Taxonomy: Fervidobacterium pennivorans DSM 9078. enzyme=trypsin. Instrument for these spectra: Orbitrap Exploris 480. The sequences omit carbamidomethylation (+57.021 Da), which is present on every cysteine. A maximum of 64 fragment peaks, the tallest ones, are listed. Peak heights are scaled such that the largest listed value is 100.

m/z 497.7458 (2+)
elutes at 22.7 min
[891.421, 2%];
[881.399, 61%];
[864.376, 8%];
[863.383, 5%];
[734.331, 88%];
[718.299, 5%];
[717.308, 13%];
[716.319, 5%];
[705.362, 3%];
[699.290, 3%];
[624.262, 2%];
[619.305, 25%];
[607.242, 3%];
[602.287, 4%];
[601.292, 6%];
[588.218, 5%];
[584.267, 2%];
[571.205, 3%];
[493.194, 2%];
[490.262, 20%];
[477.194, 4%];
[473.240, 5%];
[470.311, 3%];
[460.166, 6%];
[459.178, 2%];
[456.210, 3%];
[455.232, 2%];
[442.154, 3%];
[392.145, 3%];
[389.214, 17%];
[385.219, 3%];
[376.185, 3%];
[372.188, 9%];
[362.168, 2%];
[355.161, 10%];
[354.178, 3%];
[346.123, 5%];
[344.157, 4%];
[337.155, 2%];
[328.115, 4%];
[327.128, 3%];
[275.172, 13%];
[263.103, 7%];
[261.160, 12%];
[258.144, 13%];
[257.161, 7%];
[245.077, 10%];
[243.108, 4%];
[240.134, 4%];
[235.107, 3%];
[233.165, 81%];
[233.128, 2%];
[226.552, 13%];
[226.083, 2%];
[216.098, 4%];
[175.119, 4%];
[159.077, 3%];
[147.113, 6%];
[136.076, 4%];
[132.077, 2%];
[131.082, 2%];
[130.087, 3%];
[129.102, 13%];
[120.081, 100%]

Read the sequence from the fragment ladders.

The neutral mass calculated from the precursor m/z 497.7458 and charge 2+ is 993.477 Da.

In the y series, reading runs from the C-terminus and begins at water plus a proton (19.018):
y1 147.113: +128.095 = K
y2 275.172: +128.059 = Q
y3 389.214: +114.042 = N
y4 490.262: +101.048 = T
y5 619.305: +129.043 = E
y6 734.331: +115.026 = D
y7 881.399: +147.068 = F
From: last y ion; to: whole peptide (MH+); difference: 113.09 = L/I

b series, read from the N-terminus, starting from a proton (1.007):
b2 261.160: +260.153 = possibly F + L/I (order not shown)
b3 376.185: +115.025 = D

So the match is IFDETNQK, and its mass works out to 993.477 Da. The masses do not tell L from I, so that choice is not read from the ladders.

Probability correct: 99%
Annotation: [(147.113, "y_1 +K"), (275.172, "y_2 +Q"), (389.214, "y_3 +N"), (490.262, "y_4 +T"), (619.305, "y_5 +E"), (734.331, "y_6 +D"), (881.399, "y_7 +F"), (261.160, "b_2 +IF"), (376.185, "b_3 +D"), (129.102, "y_1-18"), (130.087, "y_1-17"), (257.161, "y_2-18"), (258.144, "y_2-17"), (372.188, "y_3-17"), (601.292, "y_5-18"), (716.319, "y_6-18"), (717.308, "y_6-17"), (863.383, "y_7-18"), (864.376, "y_7-17"), (233.165, "a_2"), (216.098, "TN internal"), (235.107, "FD-28 internal"), (243.108, "NQ internal"), (245.077, "DE internal"), (263.103, "FD internal"), (328.115, "DET-18 internal"), (344.157, "TNQ internal"), (346.123, "DET internal"), (392.145, "FDE internal"), (460.166, "DETN internal"), (493.194, "FDET internal"), (120.081, "imm. F")]